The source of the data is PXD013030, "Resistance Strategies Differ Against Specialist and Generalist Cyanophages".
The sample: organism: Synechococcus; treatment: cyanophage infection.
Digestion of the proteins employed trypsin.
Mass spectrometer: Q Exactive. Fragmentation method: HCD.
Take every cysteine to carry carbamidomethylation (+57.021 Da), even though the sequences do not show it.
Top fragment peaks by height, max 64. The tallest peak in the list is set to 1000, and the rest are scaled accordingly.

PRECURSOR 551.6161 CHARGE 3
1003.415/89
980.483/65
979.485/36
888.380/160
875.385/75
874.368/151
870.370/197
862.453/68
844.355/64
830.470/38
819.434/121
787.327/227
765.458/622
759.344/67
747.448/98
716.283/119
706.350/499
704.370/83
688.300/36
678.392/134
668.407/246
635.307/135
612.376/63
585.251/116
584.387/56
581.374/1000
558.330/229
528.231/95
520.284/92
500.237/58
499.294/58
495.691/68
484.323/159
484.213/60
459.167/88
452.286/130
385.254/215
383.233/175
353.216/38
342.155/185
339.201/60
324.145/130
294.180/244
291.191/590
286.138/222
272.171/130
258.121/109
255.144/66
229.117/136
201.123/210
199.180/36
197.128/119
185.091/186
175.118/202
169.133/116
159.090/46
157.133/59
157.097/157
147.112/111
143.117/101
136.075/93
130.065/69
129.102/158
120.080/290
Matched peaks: y1 +R 175.118, y2 +P 272.171, y3 +L 385.254, y4 +V 484.323, y5 +P 581.374, y5++ 291.191, y6 +S 668.407, y7 +P 765.458, y7++ 383.233, b3 +GFH 342.155, b4 +W 528.231, b5 +G 585.251, b7 +MA 787.327, b8 +T 888.380, y2-NH3 255.144, y7-H2O 747.448, b3-H2O 324.145, b8-H2O 870.370, b9-H2O++ 484.213, a4 500.237, internal PS-CO 157.097, internal PV-CO 169.133, internal PS 185.091, internal PV 197.128, internal TPS 286.138, imm F 120.080, imm W 159.090
Suggested sequence: GFHWGMATPSPVLPR, 99%
Calculated monoisotopic mass: 1651.8293 Da
Precursor error: -1.7 ppm
Matched intensity: 60%
Cleavages seen: 11 of 14
Residues whose order the peaks leave open: G1-H3, M6-A7